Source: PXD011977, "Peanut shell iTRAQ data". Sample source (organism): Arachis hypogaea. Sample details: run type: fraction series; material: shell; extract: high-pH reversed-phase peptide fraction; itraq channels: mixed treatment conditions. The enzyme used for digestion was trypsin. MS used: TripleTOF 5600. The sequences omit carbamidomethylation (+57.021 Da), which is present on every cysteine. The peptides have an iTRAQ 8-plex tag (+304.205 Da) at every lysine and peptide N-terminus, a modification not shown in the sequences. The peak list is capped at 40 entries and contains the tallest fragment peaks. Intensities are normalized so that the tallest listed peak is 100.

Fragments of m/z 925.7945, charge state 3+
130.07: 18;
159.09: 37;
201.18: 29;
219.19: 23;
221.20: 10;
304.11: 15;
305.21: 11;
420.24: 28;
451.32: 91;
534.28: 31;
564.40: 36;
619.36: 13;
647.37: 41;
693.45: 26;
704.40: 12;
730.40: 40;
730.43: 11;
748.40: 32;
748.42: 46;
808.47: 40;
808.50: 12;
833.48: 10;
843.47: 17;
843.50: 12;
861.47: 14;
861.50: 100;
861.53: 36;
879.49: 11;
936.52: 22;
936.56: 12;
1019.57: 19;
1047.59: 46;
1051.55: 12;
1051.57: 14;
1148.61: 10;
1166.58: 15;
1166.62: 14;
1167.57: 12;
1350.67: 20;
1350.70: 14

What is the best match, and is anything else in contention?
{"DNLTLWTSDMQDDGADEIK": "almost certain"}

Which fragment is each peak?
{"159.09": "imm(W)", "304.11": "TSD internal", "305.21": "cleaved tag", "420.24": "b1", "451.32": "y1", "534.28": "b2", "564.40": "y2", "619.36": "a3", "647.37": "b3", "693.45": "y3", "730.40": "b4-H2O", "748.42": "b4", "808.47": "y4", "843.50": "b5-H2O", "861.50": "b5", "879.49": "y5", "936.52": "y6", "1047.59": "b6", "1051.55": "y7", "1148.61": "b7", "1166.58": "y8", "1350.70": "b9"}

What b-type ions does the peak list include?
b1, b2, b3, b4, b5, b6, b7 and b9.

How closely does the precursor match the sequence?
Error in ppm: +3.1 (calculated m/z 925.7916).

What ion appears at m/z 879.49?
That's y5 at m/z 879.49, in other words the last 5 residues (ADEIK), charge 1+.